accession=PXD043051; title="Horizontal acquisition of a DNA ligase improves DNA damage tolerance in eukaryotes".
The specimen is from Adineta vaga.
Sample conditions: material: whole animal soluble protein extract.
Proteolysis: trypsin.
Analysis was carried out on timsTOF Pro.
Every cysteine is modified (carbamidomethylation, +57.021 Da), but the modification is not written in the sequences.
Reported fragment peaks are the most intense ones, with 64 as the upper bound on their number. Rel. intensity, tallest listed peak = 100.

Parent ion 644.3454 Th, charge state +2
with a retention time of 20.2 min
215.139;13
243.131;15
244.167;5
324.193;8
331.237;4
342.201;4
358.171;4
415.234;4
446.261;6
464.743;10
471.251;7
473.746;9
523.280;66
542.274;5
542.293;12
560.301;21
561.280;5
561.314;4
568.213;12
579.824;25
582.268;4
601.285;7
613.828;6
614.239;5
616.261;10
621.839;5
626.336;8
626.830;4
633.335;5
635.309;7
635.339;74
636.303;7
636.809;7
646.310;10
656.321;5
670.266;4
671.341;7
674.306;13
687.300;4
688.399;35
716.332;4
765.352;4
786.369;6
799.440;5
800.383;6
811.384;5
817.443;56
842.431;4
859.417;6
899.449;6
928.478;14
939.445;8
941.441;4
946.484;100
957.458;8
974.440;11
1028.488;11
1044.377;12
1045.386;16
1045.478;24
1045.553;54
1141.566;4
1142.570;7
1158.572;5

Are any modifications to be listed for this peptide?
No modifications to list.

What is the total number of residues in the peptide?
Length: 11 residues.

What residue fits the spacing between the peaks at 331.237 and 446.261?
The gap is 115.024, which matches aspartate (D), residue mass 115.027.

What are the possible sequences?
#1 ELVEEKNDALK, probability 0.99

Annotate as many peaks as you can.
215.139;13 [a2]
243.131;15 [b2]
244.167;5 [n/a]
324.193;8 [b3-H2O]
331.237;4 [y3]
342.201;4 [b3]
358.171;4 [int. KND]
415.234;4 [n/a]
446.261;6 [y4]
464.743;10 [y8-H2O++]
471.251;7 [b4]
473.746;9 [y8++]
523.280;66 [y9++]
542.274;5 [n/a]
542.293;12 [y5-H2O]
560.301;21 [y5]
561.280;5 [n/a]
561.314;4 [n/a]
568.213;12 [n/a]
579.824;25 [y10++]
582.268;4 [n/a]
601.285;7 [n/a]
613.828;6 [n/a]
614.239;5 [n/a]
616.261;10 [n/a]
621.839;5 [n/a]
626.336;8 [n/a]
626.830;4 [n/a]
633.335;5 [n/a]
635.309;7 [n/a]
635.339;74 [precursor-H2O++]
636.303;7 [n/a]
636.809;7 [n/a]
646.310;10 [n/a]
656.321;5 [n/a]
670.266;4 [n/a]
671.341;7 [n/a]
674.306;13 [n/a]
687.300;4 [n/a]
688.399;35 [y6]
716.332;4 [n/a]
765.352;4 [n/a]
786.369;6 [n/a]
799.440;5 [y7-H2O]
800.383;6 [n/a]
811.384;5 [n/a]
817.443;56 [y7]
842.431;4 [b7]
859.417;6 [n/a]
899.449;6 [n/a]
928.478;14 [y8-H2O]
939.445;8 [b8-H2O]
941.441;4 [n/a]
946.484;100 [y8]
957.458;8 [b8]
974.440;11 [n/a]
1028.488;11 [b9]
1044.377;12 [n/a]
1045.386;16 [n/a]
1045.478;24 [n/a]
1045.553;54 [y9]
1141.566;4 [b10]
1142.570;7 [n/a]
1158.572;5 [n/a]

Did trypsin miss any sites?
No cut occurred after K6, so the count is 1.